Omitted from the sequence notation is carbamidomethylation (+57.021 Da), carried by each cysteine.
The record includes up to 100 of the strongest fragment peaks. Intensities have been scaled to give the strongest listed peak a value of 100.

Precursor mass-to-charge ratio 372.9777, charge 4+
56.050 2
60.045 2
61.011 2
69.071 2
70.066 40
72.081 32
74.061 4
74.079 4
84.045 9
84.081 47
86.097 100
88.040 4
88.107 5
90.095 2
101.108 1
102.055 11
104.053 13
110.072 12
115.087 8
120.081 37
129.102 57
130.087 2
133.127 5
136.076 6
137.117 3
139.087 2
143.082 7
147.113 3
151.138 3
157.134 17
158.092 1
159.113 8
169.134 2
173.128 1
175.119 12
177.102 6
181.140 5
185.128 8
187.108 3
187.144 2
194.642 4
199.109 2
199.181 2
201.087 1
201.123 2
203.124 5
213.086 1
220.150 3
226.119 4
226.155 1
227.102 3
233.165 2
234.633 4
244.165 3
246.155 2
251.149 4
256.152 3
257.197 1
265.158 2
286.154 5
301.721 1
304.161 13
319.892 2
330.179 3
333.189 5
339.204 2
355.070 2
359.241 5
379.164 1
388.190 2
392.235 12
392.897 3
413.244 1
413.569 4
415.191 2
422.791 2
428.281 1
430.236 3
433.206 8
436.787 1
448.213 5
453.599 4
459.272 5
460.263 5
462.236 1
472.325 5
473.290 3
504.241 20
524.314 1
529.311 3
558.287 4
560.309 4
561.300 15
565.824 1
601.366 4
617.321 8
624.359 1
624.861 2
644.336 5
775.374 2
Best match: LKKFLNKLAEER
Confidence: 99%
Explained intensity: 40%
Bond coverage: 9 of 11
Protein match: Matrin-3 (MATR3, P43243)
Organism: Homo sapiens
Fragment matches:
Imm-L/I: 86.097
Imm-K-NH3: 84.081
Imm-F: 120.081
y4: 504.241
y2: 304.161
y1: 175.119
Imm-E: 102.055
Imm-E-H2O: 84.045
y3: 433.206
y5: 617.321
y11^3: 459.272
y2-H2O: 286.154
y9^2: 560.309
y7^2: 430.236
y3-H2O: 415.191
b7-NH3^2: 428.281
b7^2: 436.787
Imm-K: 101.108
y10^2: 624.359
y1-NH3: 158.092

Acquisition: Species sampled: Homo sapiens. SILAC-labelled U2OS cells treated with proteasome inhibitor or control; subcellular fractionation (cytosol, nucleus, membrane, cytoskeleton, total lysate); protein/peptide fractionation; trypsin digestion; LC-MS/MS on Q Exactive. Experimental condition: strain: U2OS; material: cells; method: SILAC labelling, Q Exactive. Digestion of the proteins employed trypsin. Fragmentation method: HCD.